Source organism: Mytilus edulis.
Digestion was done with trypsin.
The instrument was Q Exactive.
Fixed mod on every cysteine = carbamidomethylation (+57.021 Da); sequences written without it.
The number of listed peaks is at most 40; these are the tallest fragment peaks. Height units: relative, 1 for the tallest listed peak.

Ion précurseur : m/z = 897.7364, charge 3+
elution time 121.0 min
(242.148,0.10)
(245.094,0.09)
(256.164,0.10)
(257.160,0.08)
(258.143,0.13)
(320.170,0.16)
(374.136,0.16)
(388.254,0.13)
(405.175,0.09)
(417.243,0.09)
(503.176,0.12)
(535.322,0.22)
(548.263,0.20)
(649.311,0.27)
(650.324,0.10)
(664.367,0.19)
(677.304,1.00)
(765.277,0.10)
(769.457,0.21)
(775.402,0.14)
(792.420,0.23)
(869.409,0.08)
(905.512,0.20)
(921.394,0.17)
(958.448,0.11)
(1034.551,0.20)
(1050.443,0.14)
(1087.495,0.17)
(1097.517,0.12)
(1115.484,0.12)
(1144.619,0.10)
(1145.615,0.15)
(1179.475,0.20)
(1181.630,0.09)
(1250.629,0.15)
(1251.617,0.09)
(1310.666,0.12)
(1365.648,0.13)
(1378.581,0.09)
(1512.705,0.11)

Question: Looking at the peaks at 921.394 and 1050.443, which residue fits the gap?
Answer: Here the gap is 129.049, a match for glutamate (E) with its residue mass of 129.043.

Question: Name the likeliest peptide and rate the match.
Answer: RYPMEPM(ox)EEFDSEEIQEFLQK 0.99

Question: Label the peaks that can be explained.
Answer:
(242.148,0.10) IQ internal
(245.094,0.09) PM(ox) internal
(256.164,0.10) none
(257.160,0.08) y2-H2O
(258.143,0.13) y2-NH3
(320.170,0.16) b2
(374.136,0.16) EPM(ox) internal
(388.254,0.13) y3
(405.175,0.09) QEF internal
(417.243,0.09) none
(503.176,0.12) EPM(ox)E internal
(535.322,0.22) y4
(548.263,0.20) b4
(649.311,0.27) a5
(650.324,0.10) none
(664.367,0.19) y5
(677.304,1.00) b5
(765.277,0.10) PM(ox)EEFD internal
(769.457,0.21) none
(775.402,0.14) y6-NH3
(792.420,0.23) y6
(869.409,0.08) none
(905.512,0.20) y7
(921.394,0.17) b7
(958.448,0.11) none
(1034.551,0.20) y8
(1050.443,0.14) b8
(1087.495,0.17) none
(1097.517,0.12) none
(1115.484,0.12) b9-CH4SO
(1144.619,0.10) none
(1145.615,0.15) none
(1179.475,0.20) b9
(1181.630,0.09) none
(1250.629,0.15) y10
(1251.617,0.09) none
(1310.666,0.12) none
(1365.648,0.13) y11
(1378.581,0.09) none
(1512.705,0.11) y12

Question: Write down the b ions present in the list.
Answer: b2, b4, b5, b7, b8 and b9.

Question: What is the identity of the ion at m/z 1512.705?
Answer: m/z: 1512.705 | Ion: y12 | Description: the last 12 residues (FDSEEIQEFLQK), charge 1+

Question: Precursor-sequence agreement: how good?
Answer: The theoretical value, m/z 897.7366, yields a relative error of -0.2 ppm.

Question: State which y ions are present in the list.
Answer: y3, y4, y5, y6, y7, y8, y10, y11 and y12.